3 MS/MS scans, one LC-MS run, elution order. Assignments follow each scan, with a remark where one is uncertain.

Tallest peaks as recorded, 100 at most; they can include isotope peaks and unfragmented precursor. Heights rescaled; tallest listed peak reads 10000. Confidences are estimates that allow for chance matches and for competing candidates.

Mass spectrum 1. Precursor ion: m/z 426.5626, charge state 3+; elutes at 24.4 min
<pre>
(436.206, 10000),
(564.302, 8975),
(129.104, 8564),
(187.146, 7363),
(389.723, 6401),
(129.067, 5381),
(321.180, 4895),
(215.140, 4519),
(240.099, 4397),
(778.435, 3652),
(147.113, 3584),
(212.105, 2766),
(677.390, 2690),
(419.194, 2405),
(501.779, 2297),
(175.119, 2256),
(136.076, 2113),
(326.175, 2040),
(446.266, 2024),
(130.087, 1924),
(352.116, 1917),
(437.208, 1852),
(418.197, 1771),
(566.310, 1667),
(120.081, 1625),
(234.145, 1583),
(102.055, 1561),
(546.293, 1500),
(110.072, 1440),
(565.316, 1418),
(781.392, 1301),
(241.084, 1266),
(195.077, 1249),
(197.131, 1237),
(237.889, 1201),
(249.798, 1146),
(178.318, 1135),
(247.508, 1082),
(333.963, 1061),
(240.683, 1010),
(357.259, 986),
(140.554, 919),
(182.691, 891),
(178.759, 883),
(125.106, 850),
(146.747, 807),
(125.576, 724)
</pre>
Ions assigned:
| m/z | ion |
|---|---|
| 147.113 | y1 |
| 234.145 | y2 |
| 321.180 | y3 |
| 436.206 | y4 |
| 564.302 | y5 |
| 677.390 | y6 |
| 778.435 | y7 |
| 389.723 | y7++ |
| 446.266 | y8++ |
| 129.104 | y1-H2O |
| 130.087 | y1-NH3 |
| 418.197 | y4-H2O |
| 546.293 | y5-H2O |
| 501.779 | y9-H2O++ |
| 566.310 | y10-NH3++ |
| 240.099 | b2-H2O |
| 241.084 | b2-NH3 |
| 102.055 | a1 |
| 187.146 | internal IT-CO |
| 197.131 | internal IT-H2O |
| 215.140 | internal IT |
| 437.208 | y4 isotope |
Sequence: EQEITIKN[Deamidated]SSK
Confidence: 0.99
Explained intensity: 68% | Cleavages seen: 8 of 10 | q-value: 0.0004

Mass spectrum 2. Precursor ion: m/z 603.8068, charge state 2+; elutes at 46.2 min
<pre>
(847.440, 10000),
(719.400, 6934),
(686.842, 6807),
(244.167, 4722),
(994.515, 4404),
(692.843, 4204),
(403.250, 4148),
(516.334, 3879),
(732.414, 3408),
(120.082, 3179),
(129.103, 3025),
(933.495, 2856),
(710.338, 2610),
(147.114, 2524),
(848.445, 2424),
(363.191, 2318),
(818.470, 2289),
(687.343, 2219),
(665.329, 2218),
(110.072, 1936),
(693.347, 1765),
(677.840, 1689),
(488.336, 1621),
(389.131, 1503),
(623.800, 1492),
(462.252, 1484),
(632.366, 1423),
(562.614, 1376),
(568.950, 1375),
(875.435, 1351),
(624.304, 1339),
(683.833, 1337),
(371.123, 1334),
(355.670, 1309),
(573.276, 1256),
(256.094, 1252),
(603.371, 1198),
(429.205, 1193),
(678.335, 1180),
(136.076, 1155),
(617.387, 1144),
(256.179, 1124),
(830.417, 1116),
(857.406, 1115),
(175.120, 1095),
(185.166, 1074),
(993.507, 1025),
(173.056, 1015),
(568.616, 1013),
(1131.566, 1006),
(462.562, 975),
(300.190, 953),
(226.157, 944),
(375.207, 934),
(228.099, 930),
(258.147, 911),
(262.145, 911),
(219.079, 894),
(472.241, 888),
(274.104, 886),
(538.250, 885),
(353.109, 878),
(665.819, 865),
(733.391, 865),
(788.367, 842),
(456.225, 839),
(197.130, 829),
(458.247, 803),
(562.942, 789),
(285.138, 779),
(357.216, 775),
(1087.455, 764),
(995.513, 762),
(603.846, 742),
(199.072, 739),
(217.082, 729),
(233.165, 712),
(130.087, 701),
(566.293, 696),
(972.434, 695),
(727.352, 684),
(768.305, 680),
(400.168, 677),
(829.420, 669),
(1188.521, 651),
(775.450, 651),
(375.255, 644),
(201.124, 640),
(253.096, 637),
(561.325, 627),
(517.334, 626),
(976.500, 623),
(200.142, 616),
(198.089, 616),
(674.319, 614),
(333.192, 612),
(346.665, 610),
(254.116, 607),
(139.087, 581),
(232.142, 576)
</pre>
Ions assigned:
| m/z | ion |
|---|---|
| 147.114 | y1 |
| 262.145 | y2 |
| 363.191 | y3 |
| 462.252 | y4 |
| 561.325 | y5 |
| 632.366 | y6 |
| 719.400 | y7 |
| 818.470 | y8 |
| 933.495 | y9 |
| 173.056 | b2 |
| 274.104 | b3 |
| 389.131 | b4 |
| 129.103 | y1-H2O |
| 130.087 | y1-NH3 |
| 458.247 | y9-H2O++ |
| 256.094 | b3-H2O |
| 371.123 | b4-H2O |
Sequence: DGTN[Deamidated]VSAVVTDK
Confidence: 0.90
Explained intensity: 21% | Cleavages seen: 10 of 11

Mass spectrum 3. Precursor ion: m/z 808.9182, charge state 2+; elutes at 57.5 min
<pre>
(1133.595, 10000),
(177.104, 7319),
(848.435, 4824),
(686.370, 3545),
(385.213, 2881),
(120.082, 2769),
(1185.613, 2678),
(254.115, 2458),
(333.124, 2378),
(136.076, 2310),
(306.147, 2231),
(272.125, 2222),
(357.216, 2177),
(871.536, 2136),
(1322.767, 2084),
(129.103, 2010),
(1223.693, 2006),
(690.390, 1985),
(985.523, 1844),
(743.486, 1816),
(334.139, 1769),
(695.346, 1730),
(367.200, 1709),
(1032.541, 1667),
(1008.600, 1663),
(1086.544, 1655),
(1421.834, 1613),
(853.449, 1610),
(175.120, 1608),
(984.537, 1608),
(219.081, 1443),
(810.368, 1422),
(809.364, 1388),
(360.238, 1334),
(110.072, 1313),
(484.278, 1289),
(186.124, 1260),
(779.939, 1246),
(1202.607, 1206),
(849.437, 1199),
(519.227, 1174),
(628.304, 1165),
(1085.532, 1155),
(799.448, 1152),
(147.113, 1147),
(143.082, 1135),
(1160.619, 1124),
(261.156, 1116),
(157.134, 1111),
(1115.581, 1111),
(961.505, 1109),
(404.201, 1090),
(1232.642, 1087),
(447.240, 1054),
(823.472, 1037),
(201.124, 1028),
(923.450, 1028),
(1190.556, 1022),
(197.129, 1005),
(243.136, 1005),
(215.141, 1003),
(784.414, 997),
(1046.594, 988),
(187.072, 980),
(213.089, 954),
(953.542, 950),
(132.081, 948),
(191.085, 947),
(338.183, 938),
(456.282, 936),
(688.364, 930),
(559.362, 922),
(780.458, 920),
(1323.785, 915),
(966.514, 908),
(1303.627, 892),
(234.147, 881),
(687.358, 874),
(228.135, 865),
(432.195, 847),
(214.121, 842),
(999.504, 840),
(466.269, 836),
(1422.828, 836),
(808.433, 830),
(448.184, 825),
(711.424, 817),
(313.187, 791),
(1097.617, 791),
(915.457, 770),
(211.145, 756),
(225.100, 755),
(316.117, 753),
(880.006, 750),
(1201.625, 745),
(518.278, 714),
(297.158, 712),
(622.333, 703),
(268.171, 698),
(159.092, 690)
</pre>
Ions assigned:
| m/z | ion |
|---|---|
| 147.113 | y1 |
| 261.156 | y2 |
| 447.240 | y3 |
| 518.278 | y4 |
| 686.370 | y6 |
| 799.448 | y7 |
| 984.537 | y9 |
| 1097.617 | y10 |
| 519.227 | b5 |
| 129.103 | y1-H2O |
| 177.104 | a2 |
| 120.082 | immonium F |
| 159.092 | immonium W |
Sequence: GFGQEIANLPAAWNK as its M+1 isotope
Confidence: 0.80
Other candidates: anything else - 0.20

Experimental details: Proteins were cut into peptides with trypsin. The measurements used Orbitrap Fusion Lumos as the mass spectrometer and HCD for fragmentation.